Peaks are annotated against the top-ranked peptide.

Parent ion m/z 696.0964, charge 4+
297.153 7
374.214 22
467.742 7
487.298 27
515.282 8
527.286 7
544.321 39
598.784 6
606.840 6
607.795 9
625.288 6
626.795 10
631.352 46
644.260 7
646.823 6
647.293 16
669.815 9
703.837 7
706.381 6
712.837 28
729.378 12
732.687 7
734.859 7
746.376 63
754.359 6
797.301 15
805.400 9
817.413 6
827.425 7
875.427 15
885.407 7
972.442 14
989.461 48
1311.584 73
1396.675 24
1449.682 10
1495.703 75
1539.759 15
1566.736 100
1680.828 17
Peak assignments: 374.214 = y3 +AQR, 487.298 = y4 +I, 544.321 = y5 +G, 631.352 = y6 +S, 746.376 = y7 +D, 875.427 = y8 +E, 989.461 = y9 +N, 515.282 = b5, 598.784 = b11²⁺, 1311.584 = b12 +D, 712.837 = b13²⁺ +L, 1495.703 = b14 +A, 1566.736 = b15 +A, 527.286 = y5-NH3, 972.442 = y9-NH3, 297.153 = b3-H2O, 647.293 = b12-H2O²⁺, 703.837 = b13-H2O²⁺
Assignment: DKASLNDDSLHDLAALLNEDSGIAQR
Match probability: 99%
Molecular formula: C115H189N35O45 | Calculated mass: 2780.3577 Da | Precursor error: -0.4 ppm | Intensity explained: 74% | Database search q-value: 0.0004 | Protein: Nucleolar protein 56 (NOP56, Q12460) | Species: Saccharomyces cerevisiae | Neutral mass: 2780.356 Da | Stretches of unproven order: D1-L5, N6-H11, A24-R26

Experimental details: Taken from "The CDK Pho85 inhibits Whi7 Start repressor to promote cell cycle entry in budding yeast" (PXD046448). Organism: Saccharomyces cerevisiae. Cleavage enzyme: trypsin.